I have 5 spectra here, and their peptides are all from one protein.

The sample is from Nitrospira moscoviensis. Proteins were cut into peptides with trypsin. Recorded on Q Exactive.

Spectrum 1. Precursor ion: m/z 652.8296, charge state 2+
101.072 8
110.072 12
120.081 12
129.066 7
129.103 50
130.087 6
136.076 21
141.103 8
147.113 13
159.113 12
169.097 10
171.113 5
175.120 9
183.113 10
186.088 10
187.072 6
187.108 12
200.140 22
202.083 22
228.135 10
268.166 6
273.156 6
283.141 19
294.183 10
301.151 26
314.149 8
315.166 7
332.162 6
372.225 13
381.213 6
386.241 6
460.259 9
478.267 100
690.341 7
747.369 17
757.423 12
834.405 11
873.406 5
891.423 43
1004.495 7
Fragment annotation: 147.113 (y1 +K), 294.183 (y2 +F), 381.213 (y3 +S), 478.267 (y4 +P), 690.341 (y6 +PD), 747.369 (y7 +G), 834.405 (y8 +S), 891.423 (y9 +G), 187.108 (b2 +VS), 301.151 (b3 +N), 129.103 (y1-H2O), 130.087 (y1-NH3), 460.259 (y4-H2O), 873.406 (y9-H2O), 169.097 (b2-H2O), 283.141 (b3-H2O), 159.113 (a2), 273.156 (a3), 171.113 (int LG), 200.140 (int NL-CO), 202.083 (int SN), 228.135 (int NL), 314.149 (int PSF-H2O), 315.166 (int SNL), 332.162 (int PSF), 120.081 (F immonium)
Peptide: VSNLGSGPDPSFK
Chance of being right: 99%
Alternative assignments: none close

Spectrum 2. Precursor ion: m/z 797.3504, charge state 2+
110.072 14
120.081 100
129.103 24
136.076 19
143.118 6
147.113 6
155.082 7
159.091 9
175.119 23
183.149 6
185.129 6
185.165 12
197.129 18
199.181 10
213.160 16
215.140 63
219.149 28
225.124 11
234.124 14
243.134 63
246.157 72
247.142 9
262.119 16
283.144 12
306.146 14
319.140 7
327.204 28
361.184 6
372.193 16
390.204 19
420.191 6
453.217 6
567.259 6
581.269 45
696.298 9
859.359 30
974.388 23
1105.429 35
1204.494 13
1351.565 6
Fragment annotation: 175.119 (y1 +R), 246.157 (y2 +A), 361.184 (y3 +D), 581.269 (y5 +GY), 696.298 (y6 +D), 859.359 (y7 +Y), 974.388 (y8 +D), 1105.429 (y9 +M), 1204.494 (y10 +V), 1351.565 (y11 +F), 243.134 (b2 +EL), 390.204 (b3 +F), 225.124 (b2-H2O), 372.193 (b3-H2O), 215.140 (a2), 120.081 (F immonium), 136.076 (Y immonium)
Peptide: ELFVMDYDGYDAR
Chance of being right: 99%
Alternative assignments: none close

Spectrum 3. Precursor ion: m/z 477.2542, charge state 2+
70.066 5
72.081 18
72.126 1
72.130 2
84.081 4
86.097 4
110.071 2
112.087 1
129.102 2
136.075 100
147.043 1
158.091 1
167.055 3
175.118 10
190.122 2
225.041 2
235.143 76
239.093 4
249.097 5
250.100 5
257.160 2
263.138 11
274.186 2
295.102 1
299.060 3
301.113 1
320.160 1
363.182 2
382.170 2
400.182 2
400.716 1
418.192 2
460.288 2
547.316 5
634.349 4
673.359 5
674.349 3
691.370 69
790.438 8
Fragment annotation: 175.118 (y1 +R), 274.186 (y2 +V), 460.288 (y4 +SV), 547.316 (y5 +S), 634.349 (y6 +S), 691.370 (y7 +G), 790.438 (y8 +V), 263.138 (b2 +YV), 320.160 (b3 +G), 158.091 (y1-NH3), 257.160 (y2-NH3), 673.359 (y7-H2O), 674.349 (y7-NH3), 235.143 (a2), 72.081 (V immonium), 112.087 (R-NH3 immonium), 136.075 (Y immonium)
Peptide: YVGSSSVVR
Chance of being right: 99%
Alternative assignments: none close

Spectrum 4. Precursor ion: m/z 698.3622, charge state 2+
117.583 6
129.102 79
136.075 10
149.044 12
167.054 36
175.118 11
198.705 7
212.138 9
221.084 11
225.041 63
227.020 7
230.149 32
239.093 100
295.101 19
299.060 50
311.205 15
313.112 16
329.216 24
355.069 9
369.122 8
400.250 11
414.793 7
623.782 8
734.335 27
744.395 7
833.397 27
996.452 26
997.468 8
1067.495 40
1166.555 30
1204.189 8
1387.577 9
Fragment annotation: 175.118 (y1 +R), 734.335 (y7), 833.397 (y8 +V), 996.452 (y9 +Y), 1067.495 (y10 +A), 1166.555 (y11 +V), 230.149 (b2 +TK), 329.216 (b3 +V), 400.250 (b4 +A), 212.138 (b2-H2O), 311.205 (b3-H2O), 136.075 (Y immonium)
Peptide: TKVAYVSEQGSAR
Chance of being right: 99%
Alternative assignments: none close

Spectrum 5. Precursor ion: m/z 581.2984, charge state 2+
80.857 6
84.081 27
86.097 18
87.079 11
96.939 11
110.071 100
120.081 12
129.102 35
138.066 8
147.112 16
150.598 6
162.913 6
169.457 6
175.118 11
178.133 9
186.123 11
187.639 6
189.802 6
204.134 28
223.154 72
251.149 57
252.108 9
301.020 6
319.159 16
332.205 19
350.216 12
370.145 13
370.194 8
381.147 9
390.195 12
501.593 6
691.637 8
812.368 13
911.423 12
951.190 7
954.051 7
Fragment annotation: 147.112 (y1 +K), 204.134 (y2 +G), 319.159 (y3 +D), 390.195 (y4 +A), 812.368 (y8), 251.149 (b2 +HL), 350.216 (b3 +V), 129.102 (y1-H2O), 186.123 (y2-H2O), 332.205 (b3-H2O), 223.154 (a2), 84.081 (K-NH3 immonium), 86.097 (L/I immonium), 110.071 (H immonium), 120.081 (F immonium)
Peptide: HLVFSSTADGK
Chance of being right: 99%
Alternative assignments: none close

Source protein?
Protein TolB (tolB, A0A0K2GGW8).

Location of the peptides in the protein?
VSNLGSGPDPSFK (86-98), YVGSSSVVR (146-154), TKVAYVSEQGSAR (177-189), ELFVMDYDGYDAR (190-202), HLVFSSTADGK (400-410).

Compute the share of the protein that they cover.
13% of the sequence (59 out of 442 residues).